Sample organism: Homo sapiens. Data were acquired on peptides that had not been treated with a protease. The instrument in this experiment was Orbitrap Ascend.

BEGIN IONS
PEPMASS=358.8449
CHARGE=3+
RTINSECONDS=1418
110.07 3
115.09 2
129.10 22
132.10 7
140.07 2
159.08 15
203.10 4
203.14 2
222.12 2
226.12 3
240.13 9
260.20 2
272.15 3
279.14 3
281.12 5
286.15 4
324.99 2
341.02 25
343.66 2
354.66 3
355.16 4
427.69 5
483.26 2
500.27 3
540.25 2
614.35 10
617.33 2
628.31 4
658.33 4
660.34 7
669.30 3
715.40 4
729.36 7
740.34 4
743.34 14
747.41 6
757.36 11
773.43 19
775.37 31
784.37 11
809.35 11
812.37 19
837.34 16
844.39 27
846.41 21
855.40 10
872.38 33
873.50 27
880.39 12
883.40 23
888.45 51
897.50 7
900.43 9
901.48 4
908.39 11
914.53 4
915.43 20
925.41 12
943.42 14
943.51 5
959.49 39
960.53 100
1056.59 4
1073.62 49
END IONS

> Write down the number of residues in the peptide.
It contains 9 residues.

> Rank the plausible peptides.
  DADREREAI - very high

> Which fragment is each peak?
- 132.10: y1+
- 159.08: a2+
- 203.14: y2+
- 427.69: b7-H2O++
- 617.33: y5+
- 743.34: b6+
- 773.43: y6+
- 844.39: a7+
- 872.38: b7+
- 888.45: y7+
- 915.43: a8+
- 925.41: b8-H2O+
- 943.42: b8+
- 959.49: y8+

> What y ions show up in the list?
y1, y2, y5, y6, y7 and y8.

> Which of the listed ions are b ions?
b6, b7 and b8.

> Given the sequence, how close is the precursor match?
Error +2.5 ppm vs. calculated m/z 358.8440.